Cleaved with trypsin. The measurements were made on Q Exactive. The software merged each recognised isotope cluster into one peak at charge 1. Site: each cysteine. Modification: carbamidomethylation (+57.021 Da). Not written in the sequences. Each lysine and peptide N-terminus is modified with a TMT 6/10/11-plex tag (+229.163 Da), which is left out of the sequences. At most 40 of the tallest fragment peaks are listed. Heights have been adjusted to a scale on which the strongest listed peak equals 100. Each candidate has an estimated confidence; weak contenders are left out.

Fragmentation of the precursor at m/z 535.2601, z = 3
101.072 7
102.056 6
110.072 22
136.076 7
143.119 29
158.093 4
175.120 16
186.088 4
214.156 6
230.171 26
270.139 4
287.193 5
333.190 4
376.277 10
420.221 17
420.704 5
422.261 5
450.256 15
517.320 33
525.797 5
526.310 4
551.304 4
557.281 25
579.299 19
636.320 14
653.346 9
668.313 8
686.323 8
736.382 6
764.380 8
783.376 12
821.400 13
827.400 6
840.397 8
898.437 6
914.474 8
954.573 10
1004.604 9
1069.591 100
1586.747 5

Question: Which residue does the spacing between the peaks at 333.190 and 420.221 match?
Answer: Difference 87.031, in line with serine (S) (residue mass 87.032).

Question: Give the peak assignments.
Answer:
101.072	imm Q
102.056	imm E
110.072	imm H
136.076	imm Y
158.093	y(1)-NH3+
175.120	y(1)+
186.088	internal GQ
230.171	tag ion
270.139	y(5)-H2O++
287.193	b(1)+
333.190	y(3)+
420.221	y(4)+
420.704	y(8)++
422.261	a(2)+
450.256	b(2)+
551.304	a(3)+
557.281	y(5)+
579.299	b(3)+
636.320	b(4)+
668.313	y(6)-H2O+
686.323	y(6)+
736.382	a(5)+
764.380	b(5)+
783.376	y(7)+
821.400	b(6)+
840.397	y(8)+

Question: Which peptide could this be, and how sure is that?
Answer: GYEGQGPEHSSAR
Confidence: confident, 99%

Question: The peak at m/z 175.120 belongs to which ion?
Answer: Ion y(1)+ is the peak at m/z 175.120: the last residue (R), charge 1+.